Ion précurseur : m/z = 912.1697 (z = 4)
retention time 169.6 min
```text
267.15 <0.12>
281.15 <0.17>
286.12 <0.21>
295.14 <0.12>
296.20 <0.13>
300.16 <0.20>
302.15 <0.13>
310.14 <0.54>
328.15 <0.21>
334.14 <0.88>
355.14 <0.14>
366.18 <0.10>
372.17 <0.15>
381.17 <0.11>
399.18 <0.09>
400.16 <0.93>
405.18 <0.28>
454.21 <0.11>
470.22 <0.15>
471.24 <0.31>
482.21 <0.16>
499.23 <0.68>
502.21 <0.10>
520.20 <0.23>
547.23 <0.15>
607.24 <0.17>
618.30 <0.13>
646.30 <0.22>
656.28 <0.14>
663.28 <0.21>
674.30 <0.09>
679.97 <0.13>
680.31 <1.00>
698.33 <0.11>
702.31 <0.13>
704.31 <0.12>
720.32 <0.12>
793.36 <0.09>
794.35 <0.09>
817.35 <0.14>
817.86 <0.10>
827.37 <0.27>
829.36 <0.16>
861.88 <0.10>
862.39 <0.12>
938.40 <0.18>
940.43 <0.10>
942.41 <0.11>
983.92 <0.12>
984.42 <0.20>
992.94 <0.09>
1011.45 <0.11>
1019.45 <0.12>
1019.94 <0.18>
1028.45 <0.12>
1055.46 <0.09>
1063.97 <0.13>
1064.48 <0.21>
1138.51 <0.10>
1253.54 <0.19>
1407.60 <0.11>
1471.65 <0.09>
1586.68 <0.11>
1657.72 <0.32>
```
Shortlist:
1. ADFADSIDANAVHGSDAPETAAVEVAFFFPGMNVY, good, 90%
Mods: none; Bond coverage: 15 of 34; From protein: Nucleoside diphosphate kinase (ndk, Q1LLI7); Neutral mass: 3644.650 Da; Order not shown by the fragments: A1-F3, D8-S15, P18-E19, V23-F28, P30-N33, V34-Y35
Ion assignments: {"267.15": "internal FF-CO", "281.15": "y2", "286.12": "internal PGM", "295.14": "internal FF", "300.16": "internal IDA", "302.15": "internal FPG", "310.14": "internal PET-H2O", "328.15": "internal PET", "334.14": "b3", "366.18": "internal AFF", "400.16": "internal PGMN", "405.18": "b4", "499.23": "internal PGMNV", "520.20": "b5", "607.24": "b6", "663.28": "y6-NH3", "680.31": "y6", "702.31": "b7-H2O", "720.32": "b7", "817.35": "b8-H2O", "827.37": "y7", "829.36": "b17^2+", "942.41": "b19^2+", "983.92": "b20-H2O^2+", "984.42": "b20-NH3^2+", "992.94": "b20^2+", "1019.45": "b21-H2O^2+", "1019.94": "b21-NH3^2+", "1028.45": "b21^2+", "1055.46": "b22-NH3^2+", "1063.97": "b22^2+", "1064.48": "b22^2+ 13C", "1471.65": "b15", "1586.68": "b16", "1657.72": "b17"}

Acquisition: The sample was prepared from Cupriavidus metallidurans CH34. Ultrasonication, ultracentrifugation into soluble and membrane fractions, SP3 digestion with trypsin/Lys-C, C18 cleanup; 180 min nanoLC gradient, Orbitrap Exploris 480 with FAIMS, label-free. Sample details: medium: Tris-buffered mineral salt medium with sodium gluconate. Protein cleavage by trypsin. Note that the data were acquired on Orbitrap Exploris 480 with HCD fragmentation.